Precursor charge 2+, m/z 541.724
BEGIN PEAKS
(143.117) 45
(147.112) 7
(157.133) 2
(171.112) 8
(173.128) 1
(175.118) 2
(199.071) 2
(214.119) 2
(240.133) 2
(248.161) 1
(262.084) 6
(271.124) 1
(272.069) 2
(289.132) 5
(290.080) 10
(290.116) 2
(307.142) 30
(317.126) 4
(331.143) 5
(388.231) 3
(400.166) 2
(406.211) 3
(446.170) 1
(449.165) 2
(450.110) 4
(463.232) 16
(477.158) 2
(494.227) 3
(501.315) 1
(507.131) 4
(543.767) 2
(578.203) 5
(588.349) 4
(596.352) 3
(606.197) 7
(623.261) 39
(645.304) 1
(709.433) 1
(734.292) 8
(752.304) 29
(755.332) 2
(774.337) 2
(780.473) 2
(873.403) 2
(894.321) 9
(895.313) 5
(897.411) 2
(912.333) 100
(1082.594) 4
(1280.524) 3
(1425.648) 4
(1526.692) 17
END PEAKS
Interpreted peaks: 147.112 -> y1, 307.142 -> y2, 406.211 -> y3, 463.232 -> y4, 623.261 -> y5, 752.304 -> y6, 912.333 -> y7, 171.112 -> b2, 331.143 -> b3, 289.132 -> y2-H2O, 290.116 -> y2-NH3, 734.292 -> y6-H2O, 894.321 -> y7-H2O, 895.313 -> y7-NH3, 143.117 -> a2, 262.084 -> int C(+57.02)E-CO, 272.069 -> int C(+57.02)E-H2O, 290.080 -> int C(+57.02)E, 317.126 -> int C(+57.02)GV, 446.170 -> int EC(+57.02)GV, 450.110 -> int C(+57.02)EC(+57.02), 477.158 -> int C(+57.02)GVC(+57.02), 507.131 -> int C(+57.02)EC(+57.02)G
Best hit: GIC(+57.02)EC(+57.02)GVC(+57.02)K
Certainty: high
Modified residues: carbamidomethylation on C3, carbamidomethylation on C5 and carbamidomethylation on C8 | Elemental formula: C41H71N13O15S3 | Calculated monoisotopic mass: 1081.4355 Da | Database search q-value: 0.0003 | Stretches of unproven order: G1-I2

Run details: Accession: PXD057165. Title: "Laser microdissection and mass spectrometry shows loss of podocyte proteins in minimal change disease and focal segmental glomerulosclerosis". This one is from Homo sapiens. Recorded for this sample: material: kidney glomeruli (laser-microdissected, FFPE biopsy); clinical group: membranous nephropathy. The proteins were cleaved with trypsin. Source instrument: Q Exactive.